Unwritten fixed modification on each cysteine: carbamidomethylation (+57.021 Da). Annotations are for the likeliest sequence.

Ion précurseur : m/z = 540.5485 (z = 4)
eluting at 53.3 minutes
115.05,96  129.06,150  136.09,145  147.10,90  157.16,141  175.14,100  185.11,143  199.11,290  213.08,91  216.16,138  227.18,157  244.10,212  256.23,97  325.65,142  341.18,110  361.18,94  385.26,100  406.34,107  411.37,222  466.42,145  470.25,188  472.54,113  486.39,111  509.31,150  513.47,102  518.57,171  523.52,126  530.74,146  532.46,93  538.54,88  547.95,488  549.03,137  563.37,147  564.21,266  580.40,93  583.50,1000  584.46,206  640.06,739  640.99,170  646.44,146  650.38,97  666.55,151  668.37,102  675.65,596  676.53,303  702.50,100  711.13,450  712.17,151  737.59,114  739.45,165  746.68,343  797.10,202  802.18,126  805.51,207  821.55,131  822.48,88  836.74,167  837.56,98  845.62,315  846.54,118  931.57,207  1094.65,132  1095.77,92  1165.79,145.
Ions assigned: y1 +K at 147.10, y5 at 646.44, y8 +GLD at 931.57, y8 2+ at 466.42, y9 +Y at 1094.65, y9 2+ at 547.95, y10 +A at 1165.79, y10 2+ at 583.50, y11 2+ +I at 640.06, y12 2+ +A at 675.65, y13 2+ +A at 711.13, y14 2+ +A at 746.68, y15 2+ +T at 797.10, y16 2+ +P at 845.62, b2 +II at 227.18, b3 +N at 341.18, b4 +E at 470.25, b6 +PT at 668.37, b7 +A at 739.45, b16 2+ at 821.55, b6-H2O at 650.38, Y immonium at 136.09, y9 13C at 1095.77
Top candidate: IINEPTAAAIAYGLDKKNEK, 99%
PTMs: none; Molecular formula: C96H159N25O31; Calculated monoisotopic mass: 2158.1634 Da; Precursor mass error: +0.7 ppm; Intensity explained: 51%; Protein's organism: Toxoplasma gondii

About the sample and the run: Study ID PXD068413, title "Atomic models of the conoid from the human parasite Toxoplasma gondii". Sample origin: Toxoplasma gondii. Isolated conoid preparation run on 12% Bis-Tris SDS-PAGE, lanes cut into three sections and pooled, in-gel trypsin digestion; 2 h gradient on C18 CSH nanocolumn, Orbitrap Eclipse OT-IT-HCD. The digestion used trypsin. The measurements were made on Orbitrap Eclipse. MS2 resolution: low (0.5 m/z tolerance).